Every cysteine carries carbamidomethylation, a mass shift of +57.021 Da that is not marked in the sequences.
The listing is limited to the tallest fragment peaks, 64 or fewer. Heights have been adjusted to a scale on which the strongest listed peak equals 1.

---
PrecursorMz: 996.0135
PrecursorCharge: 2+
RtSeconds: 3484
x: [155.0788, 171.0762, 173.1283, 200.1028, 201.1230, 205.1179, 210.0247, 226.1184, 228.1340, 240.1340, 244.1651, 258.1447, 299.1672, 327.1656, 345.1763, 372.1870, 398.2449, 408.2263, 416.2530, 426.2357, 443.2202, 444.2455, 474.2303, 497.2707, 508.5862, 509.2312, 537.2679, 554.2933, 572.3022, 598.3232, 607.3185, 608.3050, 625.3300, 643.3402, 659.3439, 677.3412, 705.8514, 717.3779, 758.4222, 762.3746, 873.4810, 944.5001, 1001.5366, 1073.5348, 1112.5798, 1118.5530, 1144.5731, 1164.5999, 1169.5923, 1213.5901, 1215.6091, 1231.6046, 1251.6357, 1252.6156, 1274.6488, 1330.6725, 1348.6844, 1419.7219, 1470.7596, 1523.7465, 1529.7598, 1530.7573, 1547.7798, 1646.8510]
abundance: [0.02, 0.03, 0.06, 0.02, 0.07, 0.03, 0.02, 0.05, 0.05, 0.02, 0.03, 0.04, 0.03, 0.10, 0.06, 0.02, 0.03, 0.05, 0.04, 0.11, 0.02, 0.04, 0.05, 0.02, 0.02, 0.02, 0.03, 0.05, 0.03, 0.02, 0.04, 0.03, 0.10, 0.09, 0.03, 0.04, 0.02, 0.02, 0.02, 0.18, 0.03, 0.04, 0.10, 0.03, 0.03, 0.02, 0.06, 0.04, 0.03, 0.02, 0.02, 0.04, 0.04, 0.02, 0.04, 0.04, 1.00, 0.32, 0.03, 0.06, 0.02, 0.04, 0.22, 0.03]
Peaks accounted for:
* 205.1179 = y2 +SV
* 717.3779 = y8
* 873.4810 = y9 +R
* 1001.5366 = y11 +GA
* 1164.5999 = y12 +Y
* 1251.6357 = y13 +S
* 1348.6844 = y14 +P
* 1419.7219 = y15 +A
* 1547.7798 = y16 +Q
* 1646.8510 = y17 +V
* 201.1230 = b2 +SL
* 258.1447 = b3 +G
* 345.1763 = b4 +S
* 444.2455 = b5 +V
* 572.3022 = b6 +Q
* 643.3402 = b7 +A
* 1118.5530 = b12
* 1274.6488 = b13 +R
* 1470.7596 = b15 +PV
* 1330.6725 = y14-H2O
* 1529.7598 = y16-H2O
* 1530.7573 = y16-NH3
* 240.1340 = b3-H2O
* 327.1656 = b4-H2O
* 426.2357 = b5-H2O
* 554.2933 = b6-H2O
* 625.3300 = b7-H2O
* 173.1283 = a2
* 416.2530 = a5
* 200.1028 = internal QA
* 228.1340 = internal VQ
* 372.1870 = internal GSVQ
Top candidate: SLGSVQAPSYGARPVSSAASV [almost certain, 99%]
Modified residues: none
Calculated monoisotopic mass: 1990.0120 Da
Error: +0.2 ppm
Protein: Keratin, type I cytoskeletal 18 (KRT18, P05783)
Taxon: Homo sapiens
Precursor neutral mass: 1990.012 Da

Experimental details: The sample is from Homo sapiens. Tandem mass spectra were obtained by HCD.